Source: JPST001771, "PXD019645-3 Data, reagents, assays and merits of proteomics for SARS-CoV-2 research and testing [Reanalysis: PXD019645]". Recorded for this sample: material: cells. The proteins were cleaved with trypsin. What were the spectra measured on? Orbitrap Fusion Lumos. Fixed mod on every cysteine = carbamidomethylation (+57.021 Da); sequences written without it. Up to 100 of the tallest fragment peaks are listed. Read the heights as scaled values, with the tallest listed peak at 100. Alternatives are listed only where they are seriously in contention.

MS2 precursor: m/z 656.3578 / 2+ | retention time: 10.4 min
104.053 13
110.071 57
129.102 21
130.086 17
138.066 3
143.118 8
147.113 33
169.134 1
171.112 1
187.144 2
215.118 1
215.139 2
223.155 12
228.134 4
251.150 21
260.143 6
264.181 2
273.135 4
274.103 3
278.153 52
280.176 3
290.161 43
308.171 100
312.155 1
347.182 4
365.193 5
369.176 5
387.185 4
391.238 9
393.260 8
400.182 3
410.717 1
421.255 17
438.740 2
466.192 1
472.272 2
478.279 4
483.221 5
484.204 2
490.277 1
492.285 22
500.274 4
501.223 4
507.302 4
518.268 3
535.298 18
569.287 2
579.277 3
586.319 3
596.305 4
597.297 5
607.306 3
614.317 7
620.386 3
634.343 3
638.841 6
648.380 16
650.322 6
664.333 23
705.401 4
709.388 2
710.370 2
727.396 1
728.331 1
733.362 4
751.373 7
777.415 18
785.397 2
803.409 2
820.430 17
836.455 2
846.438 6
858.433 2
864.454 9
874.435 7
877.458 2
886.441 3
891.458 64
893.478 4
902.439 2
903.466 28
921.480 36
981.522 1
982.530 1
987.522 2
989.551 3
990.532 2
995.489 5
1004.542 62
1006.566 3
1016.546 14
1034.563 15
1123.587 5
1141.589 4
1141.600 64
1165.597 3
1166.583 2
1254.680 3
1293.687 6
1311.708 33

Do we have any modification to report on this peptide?
No, there is none to report.

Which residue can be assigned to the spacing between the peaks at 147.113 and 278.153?
The residue matching the gap of 131.040 is methionine (M), residue mass 131.040.

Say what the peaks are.
147.11 y1 | 278.15 y2 | 391.24 y3 | 492.29 y4 | 607.31 y5 | 664.33 y6 | 777.42 y7 | 891.46 y8 | 1004.54 y9 | 1141.60 y10 | 1254.68 y11 | 171.11 b2 | 308.17 b3 | 421.26 b4 | 535.30 b5 | 648.38 b6 | 705.40 b7 | 820.43 b8 | 410.72 b8(2+) | 921.48 b9 | 1034.56 b10 | 1165.60 b11 | 129.10 y1-18 | 130.09 y1-17 | 260.14 y2-18 | 874.44 y8-17 | 987.52 y9-17 | 1123.59 y10-18 | 290.16 b3-18 | 518.27 b5-17 | 803.41 b8-17 | 903.47 b9-18 | 1016.55 b10-18 | 143.12 a2 | 280.18 a3 | 393.26 a4 | 507.30 a5 | 620.39 a6 | 893.48 a9 | 1006.57 a10 | 1311.71 p | 187.14 int TI-28 | 215.14 int TI | 223.16 int LH-28 | 228.13 int LN | 251.15 int LH | 274.10 int GDT | 365.19 int HLN | 387.19 int LGDT | 400.18 int NLGD | 478.28 int LHLN | 104.05 imm M | 110.07 imm H

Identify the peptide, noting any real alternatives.
GLHLNLGDTIMK
Certainty: very strong, 99%
Alternatives: none

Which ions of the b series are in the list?
b2, b3, b4, b5, b6, b7, b8, b9, b10 and b11.

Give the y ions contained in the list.
y1, y2, y3, y4, y5, y6, y7, y8, y9, y10 and y11.

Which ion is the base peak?
The signal at m/z 308.171 is annotated b3: the first 3 residues (GLH), charge 1+.